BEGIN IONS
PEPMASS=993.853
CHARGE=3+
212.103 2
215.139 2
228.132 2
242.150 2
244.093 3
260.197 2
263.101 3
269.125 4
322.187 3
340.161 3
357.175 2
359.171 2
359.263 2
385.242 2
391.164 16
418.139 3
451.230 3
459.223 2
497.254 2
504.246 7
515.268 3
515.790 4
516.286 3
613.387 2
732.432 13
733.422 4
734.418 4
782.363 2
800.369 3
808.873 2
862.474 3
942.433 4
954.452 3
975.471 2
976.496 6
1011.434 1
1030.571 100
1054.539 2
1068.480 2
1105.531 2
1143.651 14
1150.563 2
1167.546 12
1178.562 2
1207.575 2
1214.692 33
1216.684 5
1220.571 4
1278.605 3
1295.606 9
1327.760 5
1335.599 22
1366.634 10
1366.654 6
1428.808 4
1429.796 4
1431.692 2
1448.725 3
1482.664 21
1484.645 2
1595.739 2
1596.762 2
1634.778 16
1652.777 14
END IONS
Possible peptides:
1. GPGFGVGGGGGPGGGVQAGQTIALPAQGLIEFR	0.99
Calculated mass: 2978.5363 Da; Explained intensity: 60%; Bonds covered: 18 of 32; Protein's organism: Danio rerio; Measured neutral mass: 2978.537 Da; Order not fixed by the main ion series: G1-G3, G5-V6, P12-G13, G19-Q20, P25-A26, G28-I30, F32-R33
Fragment matches: 212.103 b3, 215.139 int(TI), 228.132 int(VQ), 269.125 int(GGGP), 322.187 y2, 359.171 b4, 451.230 y3, 497.254 b6-H2O, 515.268 b6, 515.790 y9^2, 734.418 y6, 782.363 b11-H2O, 800.369 b11, 862.474 y7, 954.452 b13, 1030.571 y9, 1068.480 b15, 1143.651 y10, 1167.546 b16, 1214.692 y11, 1278.605 b17-NH3, 1295.606 b17, 1327.760 y12, 1366.654 b18, 1428.808 y13, 1634.778 b21-H2O, 1652.777 b21

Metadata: This one is from Danio rerio. Homogenized mandible tissue protein (200 µg) digested by FASP with LysC and trypsin, C18 desalted; nanoUPLC 180 min reversed-phase gradient on Q Exactive HF, positive ESI, Top15 data-dependent HCD. The sample: material: regenerating mandible tissue. The proteins underwent trypsin digestion. Instrument | Q Exactive HF. Multiply charged fragments may be listed at their singly charged m/z, since the data were charge-deconvoluted.